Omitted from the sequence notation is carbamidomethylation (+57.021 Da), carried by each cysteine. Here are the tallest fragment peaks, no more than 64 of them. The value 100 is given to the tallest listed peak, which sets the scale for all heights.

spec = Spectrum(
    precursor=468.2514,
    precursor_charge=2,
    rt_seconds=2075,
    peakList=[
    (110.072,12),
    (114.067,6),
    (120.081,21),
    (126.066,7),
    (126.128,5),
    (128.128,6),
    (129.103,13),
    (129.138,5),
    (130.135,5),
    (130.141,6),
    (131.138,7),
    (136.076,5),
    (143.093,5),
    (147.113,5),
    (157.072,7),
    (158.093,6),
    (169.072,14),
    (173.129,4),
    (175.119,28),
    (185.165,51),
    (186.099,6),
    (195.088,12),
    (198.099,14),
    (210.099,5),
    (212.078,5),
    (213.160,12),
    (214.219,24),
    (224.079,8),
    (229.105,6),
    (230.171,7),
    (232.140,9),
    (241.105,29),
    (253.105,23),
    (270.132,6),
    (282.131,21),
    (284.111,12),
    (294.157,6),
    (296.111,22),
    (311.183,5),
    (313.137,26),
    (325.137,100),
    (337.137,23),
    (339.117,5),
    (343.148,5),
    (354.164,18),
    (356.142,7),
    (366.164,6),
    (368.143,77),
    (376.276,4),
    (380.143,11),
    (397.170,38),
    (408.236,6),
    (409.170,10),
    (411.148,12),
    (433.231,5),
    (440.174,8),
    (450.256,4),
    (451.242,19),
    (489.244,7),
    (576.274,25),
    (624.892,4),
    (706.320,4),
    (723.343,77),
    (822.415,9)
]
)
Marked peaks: {"y1 +R": 175.119, "y2 +G": 232.140, "y4 +QE": 489.244, "y5 +S": 576.274, "y6 +F": 723.343, "y7 +V": 822.415, "b2 +LV": 213.160, "y1-NH3": 158.093, "y6-NH3": 706.320, "a2": 185.165, "imm(F)": 120.081}
Interpretation: LVFSQEGR
Estimated confidence: almost certain
PTMs: none
Calculated mass: 934.4872 Da
Mass error: +1.1 ppm
Backbone bonds with an ion: 6 of 7
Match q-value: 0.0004
Protein: E3 ubiquitin-protein ligase TRIM4 (TRIM4, Q9C037)
Location: 320-327
Species: Homo sapiens
Precursor neutral mass: 934.488 Da
Order not shown by the fragments: Q5-E6

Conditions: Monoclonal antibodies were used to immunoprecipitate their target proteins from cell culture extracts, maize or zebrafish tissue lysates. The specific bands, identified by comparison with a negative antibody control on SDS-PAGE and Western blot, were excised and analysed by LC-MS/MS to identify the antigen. Digested with trypsin. The method of fragmentation was HCD.